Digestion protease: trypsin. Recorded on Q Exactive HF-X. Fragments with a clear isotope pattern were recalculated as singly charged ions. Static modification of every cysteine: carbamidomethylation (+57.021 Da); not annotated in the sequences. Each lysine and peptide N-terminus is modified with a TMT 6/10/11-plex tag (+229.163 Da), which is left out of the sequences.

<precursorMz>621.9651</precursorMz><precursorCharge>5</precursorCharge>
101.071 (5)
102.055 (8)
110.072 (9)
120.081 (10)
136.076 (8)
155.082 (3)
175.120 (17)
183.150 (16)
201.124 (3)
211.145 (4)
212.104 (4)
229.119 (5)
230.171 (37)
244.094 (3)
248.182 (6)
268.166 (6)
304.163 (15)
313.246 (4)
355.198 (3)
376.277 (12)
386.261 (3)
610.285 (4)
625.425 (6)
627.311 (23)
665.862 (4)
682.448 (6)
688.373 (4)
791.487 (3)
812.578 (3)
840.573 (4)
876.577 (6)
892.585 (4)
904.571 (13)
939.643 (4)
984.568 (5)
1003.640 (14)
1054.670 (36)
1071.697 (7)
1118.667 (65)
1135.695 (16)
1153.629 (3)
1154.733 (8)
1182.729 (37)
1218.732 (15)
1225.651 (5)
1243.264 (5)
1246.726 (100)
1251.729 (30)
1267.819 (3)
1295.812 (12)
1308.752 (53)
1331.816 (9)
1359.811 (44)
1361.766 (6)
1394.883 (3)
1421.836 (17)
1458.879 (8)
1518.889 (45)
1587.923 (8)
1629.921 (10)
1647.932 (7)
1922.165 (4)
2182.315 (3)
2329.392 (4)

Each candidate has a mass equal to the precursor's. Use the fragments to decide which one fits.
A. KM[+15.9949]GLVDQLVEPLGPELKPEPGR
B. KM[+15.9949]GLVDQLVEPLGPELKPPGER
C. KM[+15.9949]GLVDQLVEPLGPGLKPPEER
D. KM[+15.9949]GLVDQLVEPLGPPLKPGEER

Option: C; peptide: KM[+15.9949]GLVDQLVEPLGPGLKPPEER.

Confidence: 0.99
Marked peaks: 175.120 y1 | 304.163 y2 | 627.311 y5 | 984.568 y6 | 1251.729 y9 | 1308.752 y10 | 1421.836 y11 | 1518.889 y12 | 1647.932 y13 | 791.487 b3 | 904.571 b4 | 1003.640 b5 | 1118.667 b6 | 1246.726 b7 | 1359.811 b8 | 1458.879 b9 | 1587.923 b10 | 610.285 y5-17 | 1629.921 y13-18 | 840.573 b4-64 | 939.643 b5-64 | 1054.670 b6-64 | 1182.729 b7-64 | 1295.812 b8-64 | 1394.883 b9-64 | 876.577 a4 | 1218.732 a7 | 1331.816 a8 | 155.082 int(GP) | 183.150 int(PL-28) | 201.124 int(VE-28) | 211.145 int(PL) | 212.104 int(GPG) | 229.119 int(VE) | 244.094 int(DQ) | 268.166 int(PLG) | 625.425 int(PGLK) | 101.071 imm(Q) | 102.055 imm(E) | 230.171 whole tag